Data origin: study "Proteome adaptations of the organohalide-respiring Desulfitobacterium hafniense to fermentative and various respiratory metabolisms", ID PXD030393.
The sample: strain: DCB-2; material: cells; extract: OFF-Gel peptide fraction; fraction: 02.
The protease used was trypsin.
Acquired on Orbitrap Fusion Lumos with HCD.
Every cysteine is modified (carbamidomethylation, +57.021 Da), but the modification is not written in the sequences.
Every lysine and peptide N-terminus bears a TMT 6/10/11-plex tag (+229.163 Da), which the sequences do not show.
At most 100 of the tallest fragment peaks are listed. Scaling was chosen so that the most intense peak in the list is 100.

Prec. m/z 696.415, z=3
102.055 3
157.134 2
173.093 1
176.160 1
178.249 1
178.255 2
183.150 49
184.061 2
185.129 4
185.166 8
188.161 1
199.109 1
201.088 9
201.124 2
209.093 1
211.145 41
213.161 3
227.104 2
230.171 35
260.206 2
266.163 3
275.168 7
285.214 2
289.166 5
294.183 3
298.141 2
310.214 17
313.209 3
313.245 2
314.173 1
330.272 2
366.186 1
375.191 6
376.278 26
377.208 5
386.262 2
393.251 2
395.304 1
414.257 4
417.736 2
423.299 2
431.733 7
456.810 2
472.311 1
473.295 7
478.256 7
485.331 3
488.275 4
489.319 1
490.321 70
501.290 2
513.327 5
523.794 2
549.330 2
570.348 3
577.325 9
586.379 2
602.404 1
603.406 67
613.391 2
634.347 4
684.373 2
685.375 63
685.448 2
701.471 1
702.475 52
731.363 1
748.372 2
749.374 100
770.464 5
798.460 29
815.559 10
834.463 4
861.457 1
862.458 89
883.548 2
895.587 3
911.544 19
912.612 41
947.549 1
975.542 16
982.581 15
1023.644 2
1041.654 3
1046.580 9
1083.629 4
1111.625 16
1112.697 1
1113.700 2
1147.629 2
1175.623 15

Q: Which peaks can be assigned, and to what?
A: 376.28 [y1] | 490.32 [y2] | 603.41 [y3] | 702.48 [y4] | 815.56 [y5] | 912.61 [y6] | 456.81 [y6++] | 1041.65 [y7] | 1112.70 [y8] | 613.39 [y9++] | 377.21 [b1] | 478.26 [b2] | 577.33 [b3] | 634.35 [b4] | 749.37 [b5] | 862.46 [b6] | 975.54 [b7] | 1046.58 [b8] | 1175.62 [b9] | 472.31 [y2-H2O] | 473.30 [y2-NH3] | 586.38 [y3-NH3] | 685.45 [y4-NH3] | 895.59 [y6-NH3] | 1023.64 [y7-H2O] | 414.26 [b2-CH4SO] | 513.33 [b3-CH4SO] | 570.35 [b4-CH4SO] | 685.38 [b5-CH4SO] | 731.36 [b5-H2O] | 798.46 [b6-CH4SO] | 911.54 [b7-CH4SO] | 982.58 [b8-CH4SO] | 1111.63 [b9-CH4SO] | 549.33 [a3] | 834.46 [a6] | 947.55 [a7] | 1147.63 [a9] | 157.13 [internal IA-CO] | 173.09 [internal AE-CO] | 183.15 [internal PI-CO] | 185.13 [internal IA] | 185.17 [internal IV-CO] | 199.11 [internal EP-CO] | 201.09 [internal AE] | 201.12 [internal TV] | 209.09 [internal EP-H2O] | 211.15 [internal PI] | 213.16 [internal IV] | 227.10 [internal EP] | 298.14 [internal AEP] | 310.21 [internal PIV] | 314.17 [internal IAE] | 423.30 [internal PIVI] | 102.06 [imm(E)] | 230.17 [intact tag] | 1113.70 [y8 13C]

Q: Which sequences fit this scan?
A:
1) M(ox)TVGDIIAEPIVINK (0.99)

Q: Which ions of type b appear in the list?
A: b1, b2, b3, b4, b5, b6, b7, b8 and b9.

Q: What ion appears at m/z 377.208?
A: Ion: b1. m/z: 377.208. Corresponds to the first residue (M), charge 1+.

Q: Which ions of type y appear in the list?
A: y1, y2, y3, y4, y5, y6, y7, y8 and y9.

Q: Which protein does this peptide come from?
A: Oligopeptide/dipeptide ABC transporter, ATPase subunit (Dhaf_0457, B8G201), residues 109 to 123.